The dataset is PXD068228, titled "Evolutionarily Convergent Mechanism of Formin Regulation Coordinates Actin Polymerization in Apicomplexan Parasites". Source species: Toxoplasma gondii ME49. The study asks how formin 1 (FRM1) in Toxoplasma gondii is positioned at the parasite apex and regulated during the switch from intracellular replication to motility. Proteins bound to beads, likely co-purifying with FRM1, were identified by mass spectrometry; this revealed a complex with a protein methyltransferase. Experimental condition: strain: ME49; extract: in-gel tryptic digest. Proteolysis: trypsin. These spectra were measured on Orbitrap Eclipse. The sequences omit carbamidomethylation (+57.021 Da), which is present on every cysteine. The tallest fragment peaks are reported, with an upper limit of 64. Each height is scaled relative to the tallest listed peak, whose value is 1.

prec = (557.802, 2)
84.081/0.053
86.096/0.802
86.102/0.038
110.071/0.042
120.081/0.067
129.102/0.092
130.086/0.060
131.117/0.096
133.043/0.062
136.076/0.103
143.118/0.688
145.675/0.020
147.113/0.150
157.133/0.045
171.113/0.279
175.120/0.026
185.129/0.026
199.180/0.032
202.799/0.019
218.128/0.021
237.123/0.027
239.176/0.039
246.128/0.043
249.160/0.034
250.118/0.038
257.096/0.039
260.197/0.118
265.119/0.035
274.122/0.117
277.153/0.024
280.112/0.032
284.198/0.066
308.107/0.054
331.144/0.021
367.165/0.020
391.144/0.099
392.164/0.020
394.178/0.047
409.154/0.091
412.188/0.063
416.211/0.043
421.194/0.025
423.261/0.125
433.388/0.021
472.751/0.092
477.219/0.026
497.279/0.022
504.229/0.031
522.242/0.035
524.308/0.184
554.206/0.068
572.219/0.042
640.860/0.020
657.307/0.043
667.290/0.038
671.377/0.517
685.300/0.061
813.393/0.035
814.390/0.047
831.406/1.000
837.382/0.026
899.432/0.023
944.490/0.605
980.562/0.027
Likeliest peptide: GLLCFTYLK, firm
Elemental formula: C53H83N11O13S | Calculated monoisotopic mass: 1113.5893 Da | Cleavages seen: 7 of 8 | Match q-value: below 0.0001 | Species: Toxoplasma gondii | Precursor neutral mass: 1113.589 Da | Order taken from the database: G1-L2
Matched peaks: y1 +K = 147.11, y2 +L = 260.20, y3 +Y = 423.26, y4 +T = 524.31, y5 +F = 671.38, y6 +C = 831.41, y6++ = 416.21, y7 +L = 944.49, y7++ = 472.75, b2 +GL = 171.11, b3 +L = 284.20, y1-H2O = 129.10, y1-NH3 = 130.09, y6-H2O = 813.39, a2 = 143.12, int. TY-CO = 237.12, int. LC-CO = 246.13, int. YL-CO = 249.16, int. TY = 265.12, int. LC = 274.12, int. YL = 277.15, int. CF-CO = 280.11, int. CF = 308.11, int. CFT-H2O = 391.14, int. FTY-H2O = 394.18, int. CFT = 409.15, int. FTY = 412.19, int. LCFT = 522.24, int. CFTY = 572.22, K-NH3 immonium = 84.08, L/I immonium = 86.10, F immonium = 120.08, C(cam) immonium = 133.04, Y immonium = 136.08